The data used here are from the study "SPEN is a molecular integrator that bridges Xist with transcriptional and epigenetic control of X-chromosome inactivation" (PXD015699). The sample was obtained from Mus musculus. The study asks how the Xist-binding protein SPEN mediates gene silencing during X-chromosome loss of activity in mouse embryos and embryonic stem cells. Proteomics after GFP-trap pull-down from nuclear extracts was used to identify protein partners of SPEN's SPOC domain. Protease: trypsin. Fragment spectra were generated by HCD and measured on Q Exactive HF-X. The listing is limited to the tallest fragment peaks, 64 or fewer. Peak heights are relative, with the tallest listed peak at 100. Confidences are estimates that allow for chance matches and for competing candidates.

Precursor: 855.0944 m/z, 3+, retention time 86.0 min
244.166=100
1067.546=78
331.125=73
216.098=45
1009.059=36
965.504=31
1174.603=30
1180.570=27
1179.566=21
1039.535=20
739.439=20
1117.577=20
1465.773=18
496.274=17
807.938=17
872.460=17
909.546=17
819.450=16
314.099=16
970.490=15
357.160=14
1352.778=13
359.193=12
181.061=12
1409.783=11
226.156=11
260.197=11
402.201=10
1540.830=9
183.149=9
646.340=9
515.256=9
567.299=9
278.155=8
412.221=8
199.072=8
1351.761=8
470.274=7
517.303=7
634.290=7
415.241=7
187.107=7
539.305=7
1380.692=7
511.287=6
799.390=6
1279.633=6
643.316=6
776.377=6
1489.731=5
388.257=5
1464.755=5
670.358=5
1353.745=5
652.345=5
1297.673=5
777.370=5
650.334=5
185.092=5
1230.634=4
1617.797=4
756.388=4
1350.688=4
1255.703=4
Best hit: SQDVGFWEGEVVRELSVEEQIK (0.99)
Modified residues: none
Calculated monoisotopic mass: 2562.2602 Da
Precursor mass error: +0.5 ppm
Explained intensity: 39%
Bonds covered: 11 of 21
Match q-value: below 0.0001
Neutral mass: 2562.261 Da
Matched peaks:
244.166=100 "?"
1067.546=78 "y18++"
331.125=73 "b3"
216.098=45 "b2"
1009.059=36 "?"
965.504=31 "y16++"
1174.603=30 "y20++"
1180.570=27 "?"
1179.566=21 "?"
1039.535=20 "?"
739.439=20 "?"
1117.577=20 "?"
1465.773=18 "?"
496.274=17 "?"
807.938=17 "y14++"
872.460=17 "y15++"
909.546=17 "?"
819.450=16 "?"
314.099=16 "b3-NH3"
970.490=15 "?"
357.160=14 "?"
1352.778=13 "?"
359.193=12 "?"
181.061=12 "?"
1409.783=11 "?"
226.156=11 "?"
260.197=11 "y2"
402.201=10 "?"
1540.830=9 "y13-NH3"
183.149=9 "?"
646.340=9 "y5"
515.256=9 "?"
567.299=9 "?"
278.155=8 "?"
412.221=8 "?"
199.072=8 "b2-NH3"
1351.761=8 "?"
470.274=7 "?"
517.303=7 "y4"
634.290=7 "b6"
415.241=7 "?"
187.107=7 "?"
539.305=7 "?"
1380.692=7 "?"
511.287=6 "?"
799.390=6 "?"
1279.633=6 "?"
643.316=6 "?"
776.377=6 "?"
1489.731=5 "b13"
388.257=5 "y3"
1464.755=5 "?"
670.358=5 "?"
1353.745=5 "?"
652.345=5 "?"
1297.673=5 "?"
777.370=5 "?"
650.334=5 "?"
185.092=5 "?"
1230.634=4 "?"
1617.797=4 "?"
756.388=4 "?"
1350.688=4 "?"
1255.703=4 "?"
Probable second peptide in the scan: APMGPLTMGLPLAVDPK (2+, m/z 854.46): y2 244.166, b4 357.160, y3 359.193, b6 567.299, y7 739.439, b8 799.390, y9 909.546, y13 1351.761, b15 1464.755